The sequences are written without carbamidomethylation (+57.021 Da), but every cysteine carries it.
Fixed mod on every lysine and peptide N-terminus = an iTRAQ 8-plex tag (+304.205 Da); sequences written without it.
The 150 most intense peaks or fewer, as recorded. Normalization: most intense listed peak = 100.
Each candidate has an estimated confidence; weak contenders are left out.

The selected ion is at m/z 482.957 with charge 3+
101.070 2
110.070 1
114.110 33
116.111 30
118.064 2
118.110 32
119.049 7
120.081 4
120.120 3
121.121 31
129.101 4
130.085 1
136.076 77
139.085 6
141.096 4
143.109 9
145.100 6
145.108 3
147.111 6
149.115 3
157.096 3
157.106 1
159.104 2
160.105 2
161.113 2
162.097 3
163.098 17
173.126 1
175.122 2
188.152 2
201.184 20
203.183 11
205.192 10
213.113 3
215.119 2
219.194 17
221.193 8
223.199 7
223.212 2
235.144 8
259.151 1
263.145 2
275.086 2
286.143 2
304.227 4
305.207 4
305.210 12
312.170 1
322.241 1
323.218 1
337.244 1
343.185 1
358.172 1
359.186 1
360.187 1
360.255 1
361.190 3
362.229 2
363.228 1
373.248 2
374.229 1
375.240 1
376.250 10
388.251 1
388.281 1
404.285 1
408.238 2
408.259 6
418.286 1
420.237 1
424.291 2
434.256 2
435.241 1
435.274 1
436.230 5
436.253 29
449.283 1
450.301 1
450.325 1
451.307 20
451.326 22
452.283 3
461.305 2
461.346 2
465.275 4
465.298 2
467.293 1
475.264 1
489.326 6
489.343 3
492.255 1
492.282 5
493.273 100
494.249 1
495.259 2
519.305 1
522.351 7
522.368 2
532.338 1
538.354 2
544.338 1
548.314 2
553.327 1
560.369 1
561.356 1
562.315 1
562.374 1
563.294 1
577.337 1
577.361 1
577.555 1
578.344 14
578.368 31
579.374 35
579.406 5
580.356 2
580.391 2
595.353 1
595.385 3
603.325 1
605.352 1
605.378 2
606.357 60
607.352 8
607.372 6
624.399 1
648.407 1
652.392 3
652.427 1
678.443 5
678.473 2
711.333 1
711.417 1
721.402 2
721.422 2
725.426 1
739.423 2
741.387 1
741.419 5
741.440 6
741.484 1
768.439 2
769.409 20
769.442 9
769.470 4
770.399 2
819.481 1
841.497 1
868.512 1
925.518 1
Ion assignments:
mz,ion
522.351,y2+
579.374,y3+
678.443,y4+
841.497,y5+
436.253,b1+
493.273,b2+
606.357,b3+
925.518,b6+
475.264,b2-H2O+
408.259,a1+
465.275,a2+
578.368,a3+
129.101,internal-VG-CO
157.096,internal-VG
136.076,immonium Y
305.210,tag ion
114.110,reporter
116.111,reporter
118.110,reporter
120.120,reporter
121.121,reporter
Sequence: MGIYVGAK
Certainty: almost certain
Explained intensity: 53% | Cleavages seen: 6 of 7 | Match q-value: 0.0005

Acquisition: Species of origin: Felis catus. The sample: time: 7 days post-infection. Proteolytic enzyme: trypsin. MS/MS acquired on TripleTOF 5600.